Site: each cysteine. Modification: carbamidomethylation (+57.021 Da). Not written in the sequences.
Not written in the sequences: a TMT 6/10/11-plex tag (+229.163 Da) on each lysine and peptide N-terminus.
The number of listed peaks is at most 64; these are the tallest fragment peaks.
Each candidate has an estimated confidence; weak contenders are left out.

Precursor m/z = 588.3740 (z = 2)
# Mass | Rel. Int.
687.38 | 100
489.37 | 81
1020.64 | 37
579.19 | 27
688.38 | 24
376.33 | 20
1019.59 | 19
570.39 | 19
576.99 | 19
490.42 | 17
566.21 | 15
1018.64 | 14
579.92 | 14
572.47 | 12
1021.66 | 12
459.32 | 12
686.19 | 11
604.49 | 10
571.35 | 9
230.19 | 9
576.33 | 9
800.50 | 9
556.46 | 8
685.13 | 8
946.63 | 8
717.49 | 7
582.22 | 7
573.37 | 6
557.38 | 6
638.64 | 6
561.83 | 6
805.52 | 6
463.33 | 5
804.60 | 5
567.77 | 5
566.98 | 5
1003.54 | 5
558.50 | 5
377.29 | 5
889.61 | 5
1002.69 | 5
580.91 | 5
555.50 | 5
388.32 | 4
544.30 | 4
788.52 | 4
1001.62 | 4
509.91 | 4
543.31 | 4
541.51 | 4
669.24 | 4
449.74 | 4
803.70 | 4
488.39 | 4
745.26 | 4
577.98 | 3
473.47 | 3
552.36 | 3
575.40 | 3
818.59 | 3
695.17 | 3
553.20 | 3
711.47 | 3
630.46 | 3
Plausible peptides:
1. GTALDIK, almost certain
PTMs: only the fixed ones | Mass error: +0.6 ppm | Bond coverage: 6 of 6 | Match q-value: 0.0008 | Protein: Vacuolar protein sorting-associated protein 26C (VPS26C, O14972) | Position in protein: 2-8 | Order taken from the database: none
What each peak is: 376.33 (y1) | 377.29 (y1 13C) | 388.32 (b2) | 459.32 (b3) | 489.37 (y2) | 490.42 (y2 13C) | 572.47 (b4) | 604.49 (y3) | 687.38 (b5) | 688.38 (b5 13C) | 717.49 (y4) | 788.52 (y5) | 800.50 (b6) | 889.61 (y6)

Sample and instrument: In terms of species, the sample is from Homo sapiens. Experimental condition: material: GFP-trap pulldown from cultured cells; treatment: GFP-trap pull-down; method: TMT 10plex, high-pH fractionated, SPS-MS3, Proteome Discoverer result file. Enzyme: trypsin. Fragmentation technique: CID. Low-resolution MS/MS; allow 0.5 m/z on fragment masses.